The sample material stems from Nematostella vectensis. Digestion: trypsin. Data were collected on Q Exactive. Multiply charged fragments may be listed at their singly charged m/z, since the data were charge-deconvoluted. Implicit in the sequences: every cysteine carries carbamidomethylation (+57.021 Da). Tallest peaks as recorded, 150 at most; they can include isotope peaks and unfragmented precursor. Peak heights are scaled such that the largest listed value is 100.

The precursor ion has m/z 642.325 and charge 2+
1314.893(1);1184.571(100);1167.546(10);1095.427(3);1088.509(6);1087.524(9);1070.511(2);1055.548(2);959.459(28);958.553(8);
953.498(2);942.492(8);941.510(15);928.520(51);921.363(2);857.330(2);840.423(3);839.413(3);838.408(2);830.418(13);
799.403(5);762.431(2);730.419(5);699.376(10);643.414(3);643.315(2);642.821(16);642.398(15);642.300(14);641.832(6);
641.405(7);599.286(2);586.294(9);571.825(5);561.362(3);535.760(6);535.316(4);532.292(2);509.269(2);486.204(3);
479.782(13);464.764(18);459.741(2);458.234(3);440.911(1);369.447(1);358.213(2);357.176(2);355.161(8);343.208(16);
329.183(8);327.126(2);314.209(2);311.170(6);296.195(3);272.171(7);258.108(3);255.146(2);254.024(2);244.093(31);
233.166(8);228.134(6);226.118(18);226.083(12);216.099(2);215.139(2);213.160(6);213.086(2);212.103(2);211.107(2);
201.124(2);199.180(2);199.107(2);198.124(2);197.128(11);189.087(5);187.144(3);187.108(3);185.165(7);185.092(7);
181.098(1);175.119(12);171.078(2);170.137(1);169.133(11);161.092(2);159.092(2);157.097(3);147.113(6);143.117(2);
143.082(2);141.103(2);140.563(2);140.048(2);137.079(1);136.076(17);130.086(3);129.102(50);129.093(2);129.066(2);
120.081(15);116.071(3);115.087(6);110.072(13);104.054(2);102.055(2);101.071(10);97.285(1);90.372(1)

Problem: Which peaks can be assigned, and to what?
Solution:
ion	m/z
imm(Q)	101.071
imm(E)	102.055
imm(M)	104.054
a2	169.133
a2 M+1	170.137
y1	175.119
b2	197.128
y2-NH3	255.146
y2	272.171
y3	343.208
int PQE	355.161
int LQD	357.176
y4	458.234
int PQEM	486.204
y5	586.294
int PQEML	599.286
y6	699.376
y7	830.418
y8	959.459
y9	1087.524
y10-NH3	1167.546
y10	1184.571

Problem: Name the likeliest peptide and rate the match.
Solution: VPQEMLQDAPR
Chance of being right: 0.99
Alternative assignments: -

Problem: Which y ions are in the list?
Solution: y1, y2, y3, y4, y5, y6, y7, y8, y9 and y10.

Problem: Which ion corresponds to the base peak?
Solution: For m/z 1184.571, the assignment is y10: the last 10 residues (PQEMLQDAPR), charge 1+.

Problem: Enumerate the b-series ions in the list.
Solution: b2.

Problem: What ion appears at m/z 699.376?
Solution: m/z: 699.376 | Ion: y6 | Description: the last 6 residues (LQDAPR), charge 1+